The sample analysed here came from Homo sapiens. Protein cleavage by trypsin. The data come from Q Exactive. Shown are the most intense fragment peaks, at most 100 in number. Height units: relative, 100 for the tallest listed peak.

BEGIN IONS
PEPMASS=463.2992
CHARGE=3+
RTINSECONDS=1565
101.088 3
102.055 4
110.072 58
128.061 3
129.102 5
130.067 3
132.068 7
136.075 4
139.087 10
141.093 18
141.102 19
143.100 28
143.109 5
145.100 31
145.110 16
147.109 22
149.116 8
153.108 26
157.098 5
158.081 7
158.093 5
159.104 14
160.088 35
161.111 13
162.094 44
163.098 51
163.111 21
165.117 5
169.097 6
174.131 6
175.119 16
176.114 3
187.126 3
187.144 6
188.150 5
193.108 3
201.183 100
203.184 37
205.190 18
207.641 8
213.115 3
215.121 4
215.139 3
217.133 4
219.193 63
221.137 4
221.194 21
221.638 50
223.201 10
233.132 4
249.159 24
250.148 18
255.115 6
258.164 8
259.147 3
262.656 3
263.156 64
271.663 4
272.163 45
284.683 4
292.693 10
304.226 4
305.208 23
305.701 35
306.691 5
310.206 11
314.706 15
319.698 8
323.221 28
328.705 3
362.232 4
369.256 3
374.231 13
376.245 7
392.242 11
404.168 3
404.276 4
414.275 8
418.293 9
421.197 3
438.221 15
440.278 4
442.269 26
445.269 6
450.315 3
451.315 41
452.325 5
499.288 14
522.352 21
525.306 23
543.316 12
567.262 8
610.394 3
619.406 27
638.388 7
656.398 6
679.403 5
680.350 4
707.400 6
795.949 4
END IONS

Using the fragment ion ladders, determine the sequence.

Precursor at m/z 463.2992 and 3+, hence neutral mass 1386.876 Da.

y series (read from the C-terminus; start 19.018, water plus a proton):
y1 451.315: +432.297 = K(+304.21)
y2 522.352: +71.037 = A
y3 619.406: +97.054 = P
The last y ion falls 768.48 short of MH+, which corresponds to a gap of unknown composition

From a start of one proton (1.007), the b ions read from the N-terminal end:
b1 442.269: +441.262 = H with the terminal +304.21
b2 543.316: +101.047 = T
b3 656.398: +113.082 = L/I

b 656.398 plus y 619.406 differs from the neutral mass plus two protons by 113.09 = L/I

The peptide comes out as (+304.21)-HTIIPAK(+304.21), calculated mass 1386.881 Da. Caveat: nothing in these steps tells L from I.

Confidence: 0.95
Peak identities:
110.07,imm. H
221.64,b1++
263.16,b2-H2O++
272.16,b2++
305.21,tag ion
310.21,y3++
319.70,b3-H2O++
328.71,b3++
414.28,a1+
442.27,b1+
451.32,y1+
522.35,y2+
525.31,b2-H2O+
543.32,b2+
619.41,y3+
638.39,b3-H2O+
656.40,b3+